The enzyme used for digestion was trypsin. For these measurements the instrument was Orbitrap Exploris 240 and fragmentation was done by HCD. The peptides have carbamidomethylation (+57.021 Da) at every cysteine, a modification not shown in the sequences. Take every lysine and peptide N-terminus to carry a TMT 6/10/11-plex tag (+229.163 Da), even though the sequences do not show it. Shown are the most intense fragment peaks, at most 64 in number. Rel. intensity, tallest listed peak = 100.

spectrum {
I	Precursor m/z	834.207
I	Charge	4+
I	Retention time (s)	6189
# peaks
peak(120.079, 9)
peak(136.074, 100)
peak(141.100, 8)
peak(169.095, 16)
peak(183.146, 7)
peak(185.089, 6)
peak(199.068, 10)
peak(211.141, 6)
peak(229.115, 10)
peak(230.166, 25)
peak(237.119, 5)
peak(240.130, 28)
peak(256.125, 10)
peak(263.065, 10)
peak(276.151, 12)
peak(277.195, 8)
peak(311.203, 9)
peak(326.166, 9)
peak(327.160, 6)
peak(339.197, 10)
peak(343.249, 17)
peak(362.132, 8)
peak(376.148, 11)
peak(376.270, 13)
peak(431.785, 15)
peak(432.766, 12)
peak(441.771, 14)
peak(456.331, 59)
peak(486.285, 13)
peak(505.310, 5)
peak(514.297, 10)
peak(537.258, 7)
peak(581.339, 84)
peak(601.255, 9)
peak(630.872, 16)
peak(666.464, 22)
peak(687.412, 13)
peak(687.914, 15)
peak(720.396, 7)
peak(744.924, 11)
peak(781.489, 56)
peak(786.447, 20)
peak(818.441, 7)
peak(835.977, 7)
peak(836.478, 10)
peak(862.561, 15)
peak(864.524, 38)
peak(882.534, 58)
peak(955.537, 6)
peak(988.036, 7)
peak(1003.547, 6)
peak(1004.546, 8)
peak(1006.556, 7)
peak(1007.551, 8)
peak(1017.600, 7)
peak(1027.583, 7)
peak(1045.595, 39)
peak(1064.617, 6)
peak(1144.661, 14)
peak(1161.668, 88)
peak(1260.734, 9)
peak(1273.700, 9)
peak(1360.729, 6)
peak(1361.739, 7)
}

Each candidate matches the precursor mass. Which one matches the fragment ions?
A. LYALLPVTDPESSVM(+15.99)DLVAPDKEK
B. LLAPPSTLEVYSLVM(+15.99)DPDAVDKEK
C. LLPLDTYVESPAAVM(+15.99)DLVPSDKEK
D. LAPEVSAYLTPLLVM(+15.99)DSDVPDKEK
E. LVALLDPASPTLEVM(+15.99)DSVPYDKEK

Which one? C, LLPLDTYVESPAAVM(+15.99)DLVPSDKEK.

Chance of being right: 99%
Matched peaks:
136.074 Y immonium
141.100 PA-CO internal
169.095 PA internal
183.146 LP-CO internal
185.089 SP internal
211.141 LP internal
229.115 LD internal
230.166 cleaved tag
240.130 PAA internal
256.125 SPA internal
263.065 M(+15.99)D internal
326.166 PLD internal
327.160 SPAA internal
339.197 PAAV internal
343.249 b1+
362.132 VM(+15.99)D internal
376.148 M(+15.99)DL internal
376.270 y1+
431.785 y3++
456.331 b2+
505.310 y2+
581.339 y6++
601.255 PAAVM(+15.99)D internal
630.872 y7++
666.464 b4+
687.412 y8++
687.914 y8++ 13C
744.924 y9++
781.489 b5+
786.447 y10-CH4SO++
818.441 y10++
862.561 y3+
864.524 b6-H2O+
882.534 b6+
1017.600 a7+
1027.583 b7-H2O+
1045.595 b7+
1064.617 y5+
1144.661 b8+
1161.668 y6+
1260.734 y7+
1273.700 b9+
1360.729 b10+
1361.739 b10+ 13C